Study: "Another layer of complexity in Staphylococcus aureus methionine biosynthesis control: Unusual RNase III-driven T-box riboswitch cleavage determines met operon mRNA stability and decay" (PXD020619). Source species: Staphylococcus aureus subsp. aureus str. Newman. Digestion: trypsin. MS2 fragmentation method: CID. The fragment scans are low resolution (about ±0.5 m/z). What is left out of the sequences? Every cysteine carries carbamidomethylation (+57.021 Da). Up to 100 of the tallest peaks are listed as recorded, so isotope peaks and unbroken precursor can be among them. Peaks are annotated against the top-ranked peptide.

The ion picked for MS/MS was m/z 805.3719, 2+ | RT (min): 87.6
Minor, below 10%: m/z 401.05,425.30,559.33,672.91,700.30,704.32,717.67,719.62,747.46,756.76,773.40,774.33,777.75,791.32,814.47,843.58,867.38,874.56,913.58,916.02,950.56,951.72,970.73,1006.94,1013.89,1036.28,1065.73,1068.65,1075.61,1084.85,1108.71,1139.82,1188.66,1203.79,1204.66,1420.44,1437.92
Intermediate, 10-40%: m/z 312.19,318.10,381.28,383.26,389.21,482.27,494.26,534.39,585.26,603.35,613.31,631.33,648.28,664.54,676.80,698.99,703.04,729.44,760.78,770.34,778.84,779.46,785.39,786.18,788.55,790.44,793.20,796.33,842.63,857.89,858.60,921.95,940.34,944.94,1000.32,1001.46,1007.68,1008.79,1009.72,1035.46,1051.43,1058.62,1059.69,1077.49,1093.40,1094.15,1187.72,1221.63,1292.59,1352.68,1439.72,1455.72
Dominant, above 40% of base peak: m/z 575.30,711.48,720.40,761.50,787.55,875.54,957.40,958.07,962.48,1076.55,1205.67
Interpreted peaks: {"318.10": "y(2)", "389.21": "y(3)", "575.30": "y(4)", "704.32": "y(5)", "761.50": "y(6)", "875.54": "y(7)", "962.48": "y(8)", "1076.55": "y(9)", "1205.67": "y(10)", "603.35": "y(10)^2", "1352.68": "y(11)", "676.80": "y(11)^2", "1439.72": "y(12)", "720.40": "y(12)^2", "534.39": "b(5)", "648.28": "b(6)", "1035.46": "b(10)", "1221.63": "b(11)", "1292.59": "b(12)", "1455.72": "b(13)", "711.48": "y(12)-H2O^2", "631.33": "b(6)-NH3", "796.33": "prec-H2O^2", "1036.28": "b(10)+i", "1077.49": "y(9)+i"}
Candidates:
- GISFENSNGEWAYK[Label:13C(6)15N(2)]: 99%
Mass error: -0.5 ppm
Intensity explained: 40%
Cleavages seen: 12 of 13
Protein match: Uncharacterized protein (NWMN_0364, A0A0H3K685)
Location: 73-86
Protein's organism: Staphylococcus aureus
Residues the ladder does not order: G1-I2